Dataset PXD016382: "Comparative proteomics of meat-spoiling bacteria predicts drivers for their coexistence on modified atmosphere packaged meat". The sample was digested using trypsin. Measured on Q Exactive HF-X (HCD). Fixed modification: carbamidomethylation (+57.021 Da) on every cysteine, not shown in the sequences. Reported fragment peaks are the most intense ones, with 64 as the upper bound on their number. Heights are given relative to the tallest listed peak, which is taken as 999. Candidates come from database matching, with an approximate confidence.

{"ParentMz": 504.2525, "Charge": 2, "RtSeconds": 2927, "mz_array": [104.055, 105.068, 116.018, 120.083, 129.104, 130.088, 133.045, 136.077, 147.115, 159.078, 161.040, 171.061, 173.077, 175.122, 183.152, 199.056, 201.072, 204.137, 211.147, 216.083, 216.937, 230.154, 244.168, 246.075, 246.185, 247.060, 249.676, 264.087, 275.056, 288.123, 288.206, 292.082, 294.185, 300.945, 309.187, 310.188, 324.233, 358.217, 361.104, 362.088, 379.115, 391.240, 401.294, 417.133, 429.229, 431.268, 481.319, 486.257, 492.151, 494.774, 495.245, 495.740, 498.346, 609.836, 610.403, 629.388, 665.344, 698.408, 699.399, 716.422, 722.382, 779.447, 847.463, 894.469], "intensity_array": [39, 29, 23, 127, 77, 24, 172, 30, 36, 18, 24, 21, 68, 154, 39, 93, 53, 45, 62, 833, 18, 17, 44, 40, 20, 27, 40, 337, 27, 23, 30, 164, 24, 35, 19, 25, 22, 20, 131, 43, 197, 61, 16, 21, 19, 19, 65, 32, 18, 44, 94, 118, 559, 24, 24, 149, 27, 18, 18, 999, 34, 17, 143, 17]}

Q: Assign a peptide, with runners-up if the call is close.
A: CMSMPLIR
Confidence: confident, 99%

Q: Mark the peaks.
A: {"104.055": "immonium M", "133.045": "a1", "175.122": "y1", "183.152": "PL-CO internal", "211.147": "PL internal", "249.676": "y4++", "264.087": "a2", "288.206": "y2", "292.082": "b2", "324.233": "PLI internal", "361.104": "b3-H2O", "379.115": "b3", "401.294": "y3", "481.319": "y4-NH3", "492.151": "b4-H2O", "495.245": "precursor-H2O++", "495.740": "precursor-NH3++", "498.346": "y4", "629.388": "y5", "698.408": "y6-H2O", "699.399": "y6-NH3", "716.422": "y6", "847.463": "y7"}

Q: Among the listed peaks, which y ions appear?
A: y1, y2, y3, y4, y5, y6 and y7.

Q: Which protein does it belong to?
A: Arginine deiminase (arcA, A0AAW9JM70, Carnobacterium maltaromaticum), residues 400 to 407.

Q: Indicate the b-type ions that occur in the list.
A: b2 and b3.